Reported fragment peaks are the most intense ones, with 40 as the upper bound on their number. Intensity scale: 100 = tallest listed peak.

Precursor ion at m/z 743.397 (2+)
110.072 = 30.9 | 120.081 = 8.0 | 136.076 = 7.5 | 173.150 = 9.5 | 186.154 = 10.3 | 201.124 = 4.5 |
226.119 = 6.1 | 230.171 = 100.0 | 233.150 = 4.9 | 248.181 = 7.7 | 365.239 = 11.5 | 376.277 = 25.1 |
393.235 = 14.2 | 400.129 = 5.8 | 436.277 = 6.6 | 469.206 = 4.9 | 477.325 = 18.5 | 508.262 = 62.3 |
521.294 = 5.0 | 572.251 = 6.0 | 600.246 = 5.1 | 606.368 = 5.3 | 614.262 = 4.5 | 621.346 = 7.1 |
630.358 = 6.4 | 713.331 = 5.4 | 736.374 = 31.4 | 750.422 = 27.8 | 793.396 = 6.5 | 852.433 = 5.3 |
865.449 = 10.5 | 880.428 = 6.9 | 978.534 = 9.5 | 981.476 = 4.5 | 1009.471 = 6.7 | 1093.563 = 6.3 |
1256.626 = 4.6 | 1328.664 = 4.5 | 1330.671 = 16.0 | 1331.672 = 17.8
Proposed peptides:
* [TMT6plex]-YDIN[Deamidated]GSETK[TMT6plex], near certain, 99%
Intensity explained: 68%
Protein: Oncostatin-M-specific receptor subunit beta (Osmr, O70458)
Location: 686-694
Species: Mus musculus
Observed mass: 1484.779 Da
Order taken from the database: none
Labelled peaks: 376.28 -> y(1), 477.33 -> y(2), 606.37 -> y(3), 750.42 -> y(5), 865.45 -> y(6), 978.53 -> y(7), 1093.56 -> y(8), 393.24 -> b(1), 508.26 -> b(2), 621.35 -> b(3), 736.37 -> b(4), 793.40 -> b(5), 880.43 -> b(6), 1009.47 -> b(7), 365.24 -> a(1), 852.43 -> a(6), 981.48 -> a(7), 136.08 -> Y immonium, 230.17 -> tag ion

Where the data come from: The sample was obtained from Mus musculus. Sample details: strain: C57BL/6J; material: pancreatic islets.